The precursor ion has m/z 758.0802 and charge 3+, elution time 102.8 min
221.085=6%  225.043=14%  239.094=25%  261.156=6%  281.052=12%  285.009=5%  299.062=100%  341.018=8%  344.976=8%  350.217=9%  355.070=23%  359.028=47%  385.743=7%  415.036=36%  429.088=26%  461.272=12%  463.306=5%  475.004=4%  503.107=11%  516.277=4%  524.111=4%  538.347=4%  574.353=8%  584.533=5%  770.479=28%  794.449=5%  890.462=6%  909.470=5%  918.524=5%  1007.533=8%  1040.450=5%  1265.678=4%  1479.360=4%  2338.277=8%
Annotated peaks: 261.156 -> y2 | 461.272 -> y3 | 574.353 -> y4 | 770.479 -> y6 | 385.743 -> y6++ | 1265.678 -> y10 | 350.217 -> b3 | 463.306 -> b4 | 1007.533 -> b9 | 890.462 -> b8-H2O
Call: LVHLPSC(+57.02)TVFSNFPVIK(+72.02)NK - 40%
Observed mass: 2271.219 Da

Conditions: Source organism: Homo sapiens. The study asks whether the sirtuins SIRT1 and SIRT3 remove lysine lactylation (Kla) and which proteins they target. Proteins from wild-type, SIRT1 knockout and SIRT3 knockout HepG2 cells were digested, and lactylated or acetylated peptides were enriched with pan-specific antibodies and quantified. Conditions of this sample: strain: HepG2; material: cells; health: hepatoblastoma; genotype: SIRT1 knockout; extract: lysine lactylation peptide enrichment (pan anti-Kla). Enzymatic digestion was performed using trypsin. How were the spectra acquired? On Q Exactive HF, using HCD.